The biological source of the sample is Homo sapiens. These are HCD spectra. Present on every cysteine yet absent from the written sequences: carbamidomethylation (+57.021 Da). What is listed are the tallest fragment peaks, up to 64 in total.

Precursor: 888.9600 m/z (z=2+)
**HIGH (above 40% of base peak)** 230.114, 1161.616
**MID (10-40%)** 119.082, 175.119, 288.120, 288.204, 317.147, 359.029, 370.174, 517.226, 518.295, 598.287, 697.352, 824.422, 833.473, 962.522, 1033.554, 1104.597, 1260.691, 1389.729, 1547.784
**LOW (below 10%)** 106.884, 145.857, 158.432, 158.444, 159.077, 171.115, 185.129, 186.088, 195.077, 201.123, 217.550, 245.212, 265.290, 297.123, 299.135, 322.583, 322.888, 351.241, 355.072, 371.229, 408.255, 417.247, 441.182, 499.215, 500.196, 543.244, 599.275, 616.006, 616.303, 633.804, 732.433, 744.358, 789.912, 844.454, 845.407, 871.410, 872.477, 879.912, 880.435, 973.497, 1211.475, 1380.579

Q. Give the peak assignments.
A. 175.119 = y1 +R | 288.204 = y2 +L | 417.247 = y3 +E | 518.295 = y4 +T | 732.433 = y6 +TL | 833.473 = y7 +T | 962.522 = y8 +E | 1033.554 = y9 +A | 1104.597 = y10 +A | 1161.616 = y11 +G | 1260.691 = y12 +V | 1389.729 = y13 +E | 1547.784 = y15 +SA | 230.114 = b2 +TQ | 317.147 = b3 +S | 517.226 = b5 +AE | 616.303 = b6 +V | 744.358 = b8 +GA | 299.135 = b3-H2O | 370.174 = b4-H2O | 499.215 = b5-H2O | 500.196 = b5-NH3 | 598.287 = b6-H2O | 599.275 = b6-NH3 | 880.435 = prec-NH3²⁺ | 159.077 = int SA | 288.120 = int SAE

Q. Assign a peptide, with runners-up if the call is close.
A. TQSAEVGAAETTLTELR, confident

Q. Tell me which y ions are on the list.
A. y1, y2, y3, y4, y6, y7, y8, y9, y10, y11, y12, y13 and y15.

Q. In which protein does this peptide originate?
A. Keratin, type I cytoskeletal 18 (KRT18, P05783), residues 284 to 300.

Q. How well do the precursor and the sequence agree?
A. Taking 888.9523 as the calculated m/z, the error equals +8.6 ppm.

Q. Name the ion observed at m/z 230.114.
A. For m/z 230.114, the assignment is b2: the first 2 residues (TQ), charge 1+.